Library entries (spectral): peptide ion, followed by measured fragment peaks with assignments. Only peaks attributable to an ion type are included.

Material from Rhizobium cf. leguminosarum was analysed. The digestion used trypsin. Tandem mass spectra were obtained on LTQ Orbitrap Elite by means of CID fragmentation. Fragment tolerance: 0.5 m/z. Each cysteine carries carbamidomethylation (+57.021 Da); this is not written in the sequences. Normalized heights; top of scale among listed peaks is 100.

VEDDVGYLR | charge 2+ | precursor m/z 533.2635
200.91 [13.99](a2) 228.92 [24.69](b2) 288.03 [6.64](y2) 344.03 [8.89](b3) 441.18 [5.15](b4-H2O) 451.19 [9.02](y3) 459.09 [19.40](b4) 460.09 [3.34](b4 iso1)
508.19 [62.01](y4) 509.20 [13.10](y4 iso1) 524.12 [12.08](prec-H2O++) 540.16 [3.29](b5-H2O) 558.17 [21.01](b5) 559.19 [3.16](b5 iso1) 607.33 [13.79](y5) 608.20 [3.81](y5 iso1)
615.12 [3.19](b6) 722.34 [12.88](y6) 723.34 [2.95](y6 iso1) 778.36 [3.54](b7) 837.36 [100.00](y7) 838.36 [35.28](y7 iso1) 891.36 [4.55](b8) 892.37 [2.02](b8 iso1)
966.45 [9.88](y8) 967.51 [3.24](y8 iso1)
Probability: 0.99